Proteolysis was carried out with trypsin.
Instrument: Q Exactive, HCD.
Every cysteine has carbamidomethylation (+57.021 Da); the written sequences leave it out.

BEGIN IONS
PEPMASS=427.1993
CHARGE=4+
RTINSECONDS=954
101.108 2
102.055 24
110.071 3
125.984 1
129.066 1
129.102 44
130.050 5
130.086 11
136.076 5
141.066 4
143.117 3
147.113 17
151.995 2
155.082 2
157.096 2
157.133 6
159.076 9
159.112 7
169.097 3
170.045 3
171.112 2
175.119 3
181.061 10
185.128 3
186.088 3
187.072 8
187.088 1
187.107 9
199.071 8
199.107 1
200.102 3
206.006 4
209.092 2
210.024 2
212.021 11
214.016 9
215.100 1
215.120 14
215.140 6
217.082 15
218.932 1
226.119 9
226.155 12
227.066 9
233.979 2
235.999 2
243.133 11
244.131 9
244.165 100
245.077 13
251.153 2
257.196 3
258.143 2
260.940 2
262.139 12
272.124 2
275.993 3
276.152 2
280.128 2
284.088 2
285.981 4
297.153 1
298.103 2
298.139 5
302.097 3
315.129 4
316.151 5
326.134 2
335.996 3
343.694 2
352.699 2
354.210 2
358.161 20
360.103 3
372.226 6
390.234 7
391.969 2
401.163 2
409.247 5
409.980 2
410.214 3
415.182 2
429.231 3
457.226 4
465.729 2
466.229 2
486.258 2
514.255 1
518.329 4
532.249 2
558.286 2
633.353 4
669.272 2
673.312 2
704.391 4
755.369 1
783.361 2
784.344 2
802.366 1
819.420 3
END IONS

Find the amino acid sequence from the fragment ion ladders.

Precursor m/z 427.1993 at 4+ works out to 1704.768 Da neutral mass.

y ions read from the C-terminal end; the starting point is water plus a proton (19.018):
y1 147.113: +128.095 = K
y2 262.139: +115.026 = D
y3 390.234: +128.095 = K
y4 518.329: +128.095 = K
y5 633.353: +115.024 = D
y6 704.391: +71.038 = A
y7 819.420: +115.029 = D
How far from the last y ion to MH+? 886.36 = an unresolved gap

b series | from N-terminus | start H+ (1.007):
b2 243.133: +242.126 = tentatively E + L/I, or K + N, order unknown
b3 358.161: +115.028 = D
b4 457.226: +99.065 = V
b5 514.255: +57.029 = G

Given the precursor mass, the b ion at 514.255 and the y ion at 819.420 break bonds that are 373.11 apart: an unresolved gap

Sequence with mass gaps: (242.126 Da)DVG(373.11 Da)DADKKDK.

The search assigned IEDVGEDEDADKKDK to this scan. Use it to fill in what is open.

242.126: IE, 242.127 by calculation
373.11: EDE, 373.112 by calculation
The peptide's calculated mass is 1704.769 Da.

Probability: 99%
Fragment ions: imm(K) (101.108) | imm(E) (102.055) | y1-18 (129.102) | y1-17 (130.086) | y1 (147.113) | y3-17^2 (187.107) | a2 (215.140) | b2 (243.133) | y2-18 (244.131) | y4-17^2 (251.153) | y2 (262.139) | int DVG (272.124) | int GED-18 (284.088) | int GED (302.097) | y6-18^2 (343.694) | y6^2 (352.699) | b3 (358.161) | int DED (360.103) | y3-18 (372.226) | y3 (390.234) | y7^2 (410.214) | a4 (429.231) | b4 (457.226) | y8-18^2 (465.729) | y8-18^2 iso1 (466.229) | a5 (486.258) | b5 (514.255) | y4 (518.329) | y9^2 (532.249) | y5 (633.353) | y6 (704.391) | y7 (819.420)